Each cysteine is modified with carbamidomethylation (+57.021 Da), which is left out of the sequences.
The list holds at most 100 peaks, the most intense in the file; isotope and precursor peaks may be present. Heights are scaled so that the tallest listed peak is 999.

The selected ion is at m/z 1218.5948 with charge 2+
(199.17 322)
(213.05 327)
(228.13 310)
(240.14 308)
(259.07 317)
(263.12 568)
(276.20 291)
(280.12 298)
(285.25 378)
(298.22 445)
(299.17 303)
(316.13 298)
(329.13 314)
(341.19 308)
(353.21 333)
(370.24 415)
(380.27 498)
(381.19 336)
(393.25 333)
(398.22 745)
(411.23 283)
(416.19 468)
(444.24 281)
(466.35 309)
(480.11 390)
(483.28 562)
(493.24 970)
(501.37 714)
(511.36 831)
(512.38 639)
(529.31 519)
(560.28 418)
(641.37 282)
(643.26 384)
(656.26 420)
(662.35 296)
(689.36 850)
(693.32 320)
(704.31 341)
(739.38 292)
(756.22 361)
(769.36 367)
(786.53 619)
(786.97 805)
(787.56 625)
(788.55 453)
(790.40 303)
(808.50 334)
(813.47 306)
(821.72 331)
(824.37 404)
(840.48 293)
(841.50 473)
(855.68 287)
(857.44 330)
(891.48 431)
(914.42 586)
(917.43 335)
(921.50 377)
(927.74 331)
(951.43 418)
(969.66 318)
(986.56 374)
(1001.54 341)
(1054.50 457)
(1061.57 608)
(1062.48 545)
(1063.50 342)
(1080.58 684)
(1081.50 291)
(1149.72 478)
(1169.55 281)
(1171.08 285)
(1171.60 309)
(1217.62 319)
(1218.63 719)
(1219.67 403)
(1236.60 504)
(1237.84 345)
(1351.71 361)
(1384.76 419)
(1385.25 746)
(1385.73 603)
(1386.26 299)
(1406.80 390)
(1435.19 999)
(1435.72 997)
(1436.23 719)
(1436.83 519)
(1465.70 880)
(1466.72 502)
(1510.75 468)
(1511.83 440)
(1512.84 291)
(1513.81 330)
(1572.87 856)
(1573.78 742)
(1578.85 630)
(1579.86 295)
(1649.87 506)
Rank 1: LVNNSQMAINDGVYEVEGNLEK
Confidence in the match: firm
Other possibilities: -
Chemical formula: C103H166N28O38S
Mass error: +4.6 ppm
Matched intensity: 19%
Cleavages seen: 12 of 21
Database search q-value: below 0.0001
Source protein: indole-3-glycerol-phosphate synthase (Nmar_0914, A9A299)
Protein's organism: Nitrosopumilus maritimus
Neutral mass: 2435.175 Da
Stretches of unproven order: L1-V2, N3-Q6, G12-V13, E15-V16, G18-L20, E21-K22
Peaks accounted for:
ion	m/z
y13	1465.70
y6	689.36
y9	1080.58
y14	1578.85
b7	787.56
y15	1649.87
y11	1236.60
y13+i	1466.72
b6	656.26
y5	560.28
b7-18	769.36
y12	1351.71
y8	917.43
b2	213.05
y14+i	1579.86
b8-18	840.48
y2	276.20
y9+i	1081.50

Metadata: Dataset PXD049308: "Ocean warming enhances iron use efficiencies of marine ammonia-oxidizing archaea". Origin (species): Nitrosopumilus maritimus SCM1. Conditions of this sample: strain: SCM1; material: whole cells; medium: trace metal clean medium with 1 mM ammonia. Enzyme used for proteolysis: trypsin. For these measurements the instrument was Orbitrap Fusion. Expect fragment mass errors of up to 0.5 m/z.